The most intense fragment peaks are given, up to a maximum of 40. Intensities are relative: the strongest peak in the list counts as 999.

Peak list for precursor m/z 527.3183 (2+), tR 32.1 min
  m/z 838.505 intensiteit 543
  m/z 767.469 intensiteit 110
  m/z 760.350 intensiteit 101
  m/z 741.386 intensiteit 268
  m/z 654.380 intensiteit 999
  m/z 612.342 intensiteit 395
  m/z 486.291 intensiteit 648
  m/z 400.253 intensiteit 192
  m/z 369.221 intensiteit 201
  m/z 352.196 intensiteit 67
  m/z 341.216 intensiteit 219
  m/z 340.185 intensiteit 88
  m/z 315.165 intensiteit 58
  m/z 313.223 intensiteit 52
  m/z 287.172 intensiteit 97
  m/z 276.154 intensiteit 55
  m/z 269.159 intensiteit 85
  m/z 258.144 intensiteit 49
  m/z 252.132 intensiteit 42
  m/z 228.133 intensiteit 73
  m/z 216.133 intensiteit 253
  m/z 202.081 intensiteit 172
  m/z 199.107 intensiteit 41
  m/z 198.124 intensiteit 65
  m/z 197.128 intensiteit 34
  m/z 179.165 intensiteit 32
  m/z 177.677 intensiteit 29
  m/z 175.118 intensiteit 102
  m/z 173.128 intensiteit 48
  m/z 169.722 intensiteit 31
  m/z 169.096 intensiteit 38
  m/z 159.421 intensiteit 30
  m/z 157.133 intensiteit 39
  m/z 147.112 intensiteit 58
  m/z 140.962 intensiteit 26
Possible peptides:
- KSALPAPELK: 90%
Mods: none
Calculated mass: 1052.6230 Da
Error: -0.9 ppm
Peptide ends: one end was not made by the enzyme
Peak assignments:
y(1): 147.112
y(4): 486.291
y(6): 654.380
y(7): 767.469
y(8): 838.505
b(2): 216.133
b(3): 287.172
b(4): 400.253
b(2)-H2O: 198.124
b(2)-NH3: 199.107
b(3)-H2O: 269.159
internal PA: 169.096
internal PEL: 340.185

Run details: The sample analysed here came from Arabidopsis thaliana. Proteins were cut into peptides with trypsin.